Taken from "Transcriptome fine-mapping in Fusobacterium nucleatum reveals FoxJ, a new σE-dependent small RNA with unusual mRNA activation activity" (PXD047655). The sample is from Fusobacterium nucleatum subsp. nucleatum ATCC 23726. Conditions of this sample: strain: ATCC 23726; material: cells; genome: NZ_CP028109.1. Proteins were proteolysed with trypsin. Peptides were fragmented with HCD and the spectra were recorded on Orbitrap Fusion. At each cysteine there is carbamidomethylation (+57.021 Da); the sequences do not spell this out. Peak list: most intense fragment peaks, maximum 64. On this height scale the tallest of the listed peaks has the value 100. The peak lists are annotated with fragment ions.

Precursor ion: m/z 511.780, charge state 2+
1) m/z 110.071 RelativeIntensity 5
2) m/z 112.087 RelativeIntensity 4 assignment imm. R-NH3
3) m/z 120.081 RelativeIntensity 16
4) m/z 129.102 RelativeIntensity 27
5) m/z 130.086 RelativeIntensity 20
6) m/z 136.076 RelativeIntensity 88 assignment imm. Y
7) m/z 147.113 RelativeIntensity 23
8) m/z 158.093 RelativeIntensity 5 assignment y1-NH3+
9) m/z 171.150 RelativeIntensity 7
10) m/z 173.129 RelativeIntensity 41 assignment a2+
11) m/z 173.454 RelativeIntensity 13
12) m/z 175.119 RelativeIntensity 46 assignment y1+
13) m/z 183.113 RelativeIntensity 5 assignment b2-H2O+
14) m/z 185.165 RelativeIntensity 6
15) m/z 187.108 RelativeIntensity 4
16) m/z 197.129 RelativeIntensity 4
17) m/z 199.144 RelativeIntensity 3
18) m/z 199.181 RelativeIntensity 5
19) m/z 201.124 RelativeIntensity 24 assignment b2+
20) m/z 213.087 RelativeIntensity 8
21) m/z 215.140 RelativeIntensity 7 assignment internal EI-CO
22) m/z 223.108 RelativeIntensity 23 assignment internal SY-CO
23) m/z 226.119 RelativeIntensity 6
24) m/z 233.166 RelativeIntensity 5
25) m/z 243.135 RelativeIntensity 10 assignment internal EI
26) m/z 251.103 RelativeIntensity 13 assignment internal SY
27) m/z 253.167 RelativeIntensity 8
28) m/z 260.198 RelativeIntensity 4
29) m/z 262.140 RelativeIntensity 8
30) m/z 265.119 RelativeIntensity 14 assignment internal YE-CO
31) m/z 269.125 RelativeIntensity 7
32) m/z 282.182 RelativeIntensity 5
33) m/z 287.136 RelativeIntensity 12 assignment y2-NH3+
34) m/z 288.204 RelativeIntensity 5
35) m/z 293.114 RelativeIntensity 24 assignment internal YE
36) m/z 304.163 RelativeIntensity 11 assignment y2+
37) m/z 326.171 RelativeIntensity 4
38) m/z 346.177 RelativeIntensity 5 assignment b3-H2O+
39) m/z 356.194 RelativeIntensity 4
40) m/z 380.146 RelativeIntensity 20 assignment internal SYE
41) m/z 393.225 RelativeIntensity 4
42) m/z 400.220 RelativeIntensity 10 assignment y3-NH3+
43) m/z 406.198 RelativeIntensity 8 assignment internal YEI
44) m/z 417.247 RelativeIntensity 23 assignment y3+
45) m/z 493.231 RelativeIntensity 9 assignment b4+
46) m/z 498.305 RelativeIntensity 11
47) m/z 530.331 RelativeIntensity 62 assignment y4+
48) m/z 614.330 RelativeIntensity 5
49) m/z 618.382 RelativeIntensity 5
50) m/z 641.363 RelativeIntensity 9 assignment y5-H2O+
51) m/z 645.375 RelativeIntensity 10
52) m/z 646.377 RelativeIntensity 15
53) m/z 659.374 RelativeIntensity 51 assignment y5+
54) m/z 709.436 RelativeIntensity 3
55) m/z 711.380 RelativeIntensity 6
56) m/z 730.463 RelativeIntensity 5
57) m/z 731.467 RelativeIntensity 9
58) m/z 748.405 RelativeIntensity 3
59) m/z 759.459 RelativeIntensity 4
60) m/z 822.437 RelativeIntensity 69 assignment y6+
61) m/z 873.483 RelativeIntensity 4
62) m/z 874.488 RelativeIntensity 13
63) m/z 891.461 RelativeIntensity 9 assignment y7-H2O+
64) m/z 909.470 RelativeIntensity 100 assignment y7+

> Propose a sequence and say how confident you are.
ISYEIIER [99%]

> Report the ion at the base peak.
Ion: y7+. m/z: 909.470. Corresponds to the last 7 residues (SYEIIER), charge 1+.